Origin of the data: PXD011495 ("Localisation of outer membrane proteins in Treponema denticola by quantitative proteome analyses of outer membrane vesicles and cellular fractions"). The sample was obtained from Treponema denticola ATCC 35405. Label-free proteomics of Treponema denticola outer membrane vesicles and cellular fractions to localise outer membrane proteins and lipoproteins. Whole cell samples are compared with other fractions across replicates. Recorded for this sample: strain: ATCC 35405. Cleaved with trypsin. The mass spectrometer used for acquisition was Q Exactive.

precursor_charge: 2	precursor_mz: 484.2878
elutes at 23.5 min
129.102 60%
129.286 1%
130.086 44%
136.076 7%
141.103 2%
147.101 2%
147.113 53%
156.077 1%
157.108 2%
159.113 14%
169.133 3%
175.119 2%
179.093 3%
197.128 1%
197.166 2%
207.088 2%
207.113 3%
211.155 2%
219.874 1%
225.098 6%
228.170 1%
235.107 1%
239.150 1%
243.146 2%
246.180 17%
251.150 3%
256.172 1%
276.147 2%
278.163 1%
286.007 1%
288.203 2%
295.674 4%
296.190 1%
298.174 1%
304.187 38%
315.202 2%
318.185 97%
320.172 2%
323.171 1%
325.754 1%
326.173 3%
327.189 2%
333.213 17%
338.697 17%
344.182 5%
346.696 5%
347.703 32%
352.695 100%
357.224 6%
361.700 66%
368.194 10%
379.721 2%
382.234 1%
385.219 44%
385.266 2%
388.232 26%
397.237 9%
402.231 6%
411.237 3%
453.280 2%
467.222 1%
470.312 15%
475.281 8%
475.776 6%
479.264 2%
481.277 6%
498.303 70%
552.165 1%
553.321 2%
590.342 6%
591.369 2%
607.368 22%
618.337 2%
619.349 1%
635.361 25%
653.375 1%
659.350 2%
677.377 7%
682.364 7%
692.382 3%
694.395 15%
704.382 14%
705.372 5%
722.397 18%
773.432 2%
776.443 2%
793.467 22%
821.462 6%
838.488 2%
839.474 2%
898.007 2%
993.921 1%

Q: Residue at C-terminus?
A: Lysine, i.e. K.

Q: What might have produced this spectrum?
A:
* RVEIHSVK (99%)

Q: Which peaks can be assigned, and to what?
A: 147.113 is y1 | 246.180 is y2 | 333.213 is y3 | 385.219 is b3 | 498.303 is b4 | 635.361 is b5 | 318.185 is b5^2+ | 722.397 is b6 | 361.700 is b6^2+ | 821.462 is b7 | 411.237 is b7^2+ | 129.102 is y1-H2O | 130.086 is y1-NH3 | 228.170 is y2-H2O | 315.202 is y3-H2O | 239.150 is b2-NH3 | 368.194 is b3-NH3 | 481.277 is b4-NH3 | 618.337 is b5-NH3 | 704.382 is b6-H2O | 705.372 is b6-NH3 | 352.695 is b6-H2O^2+ | 402.231 is b7-H2O^2+ | 357.224 is a3 | 470.312 is a4 | 607.368 is a5 | 694.395 is a6 | 793.467 is a7 | 475.281 is precursor-H2O^2+ | 475.776 is precursor-NH3^2+ | 207.088 is internal-HS-H2O | 225.098 is internal-HS | 251.150 is internal-IH | 467.222 is internal-EIHS | 479.264 is internal-VEIH